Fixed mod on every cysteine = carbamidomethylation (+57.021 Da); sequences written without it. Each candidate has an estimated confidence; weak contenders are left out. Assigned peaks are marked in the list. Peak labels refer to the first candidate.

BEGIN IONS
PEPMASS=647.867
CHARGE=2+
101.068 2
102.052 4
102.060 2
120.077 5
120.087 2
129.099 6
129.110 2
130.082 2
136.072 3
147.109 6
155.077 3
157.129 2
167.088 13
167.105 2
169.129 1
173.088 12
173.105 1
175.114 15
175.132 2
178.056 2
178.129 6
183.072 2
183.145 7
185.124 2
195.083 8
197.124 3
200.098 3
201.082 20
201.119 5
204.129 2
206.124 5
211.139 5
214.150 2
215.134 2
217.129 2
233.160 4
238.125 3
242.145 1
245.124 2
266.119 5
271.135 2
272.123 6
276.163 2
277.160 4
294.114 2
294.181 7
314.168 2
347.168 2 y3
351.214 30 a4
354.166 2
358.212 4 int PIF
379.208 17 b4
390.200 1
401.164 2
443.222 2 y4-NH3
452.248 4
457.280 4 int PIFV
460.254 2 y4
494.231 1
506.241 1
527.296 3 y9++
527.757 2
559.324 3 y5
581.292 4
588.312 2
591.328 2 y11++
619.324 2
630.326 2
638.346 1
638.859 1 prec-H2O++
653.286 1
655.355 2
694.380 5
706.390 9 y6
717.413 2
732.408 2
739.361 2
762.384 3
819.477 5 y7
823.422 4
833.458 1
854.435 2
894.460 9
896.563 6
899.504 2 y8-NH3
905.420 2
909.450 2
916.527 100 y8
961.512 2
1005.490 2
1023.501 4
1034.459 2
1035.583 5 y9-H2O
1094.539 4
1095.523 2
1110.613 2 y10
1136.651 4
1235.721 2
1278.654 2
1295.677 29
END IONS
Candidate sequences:
#1 LAGHPIFVLGDR, 99%
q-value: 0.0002; Protein: Lipid II isoglutaminyl synthase (glutamine-hydrolyzing) subunit MurT (murT, A0ABY3ZEP3); Location: 350-361; Neutral mass: 1293.719 Da

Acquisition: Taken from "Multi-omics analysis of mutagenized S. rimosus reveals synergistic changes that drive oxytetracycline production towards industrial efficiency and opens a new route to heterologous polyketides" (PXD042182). The biological source of the sample is Streptomyces rimosus subsp. rimosus. Conditions of this sample: material: cells. The digest was prepared with trypsin. The peptides were measured on Q Exactive HF. Charge deconvolution was applied to those fragments whose charge was readable.